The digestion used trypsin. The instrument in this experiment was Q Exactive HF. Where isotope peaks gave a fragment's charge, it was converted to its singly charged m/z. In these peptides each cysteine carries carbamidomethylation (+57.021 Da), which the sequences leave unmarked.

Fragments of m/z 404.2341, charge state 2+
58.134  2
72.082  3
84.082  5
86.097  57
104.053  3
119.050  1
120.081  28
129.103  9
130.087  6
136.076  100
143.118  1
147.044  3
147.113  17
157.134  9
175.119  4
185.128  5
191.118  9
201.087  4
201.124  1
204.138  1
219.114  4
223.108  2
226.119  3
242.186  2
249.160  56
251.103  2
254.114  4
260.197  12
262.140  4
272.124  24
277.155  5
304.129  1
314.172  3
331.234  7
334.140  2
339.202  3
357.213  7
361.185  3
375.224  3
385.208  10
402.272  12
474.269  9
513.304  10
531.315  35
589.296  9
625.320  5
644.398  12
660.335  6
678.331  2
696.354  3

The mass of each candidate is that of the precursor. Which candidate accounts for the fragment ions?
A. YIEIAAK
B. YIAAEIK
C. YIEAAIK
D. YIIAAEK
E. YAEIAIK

Option C: YIEAAIK. Count of matched b and y ions: 5 for A, 5 for B, 7 for C, 4 for D and 4 for E.

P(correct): 99%
Explained peaks: 84.08 is immonium K-17 | 86.10 is immonium L/I | 129.10 is y1-18 | 130.09 is y1-17 | 136.08 is immonium Y | 147.11 is y1 | 157.13 is int(AI-28) | 185.13 is int(AI) | 201.09 is int(EA) | 242.19 is y2-18 | 249.16 is a2 | 254.11 is int(EAA-18) | 260.20 is y2 | 272.12 is int(EAA) | 277.16 is b2 | 314.17 is int(IEA) | 331.23 is y3 | 385.21 is int(IEAA) | 402.27 is y4 | 513.30 is y5-18 | 531.32 is y5 | 644.40 is y6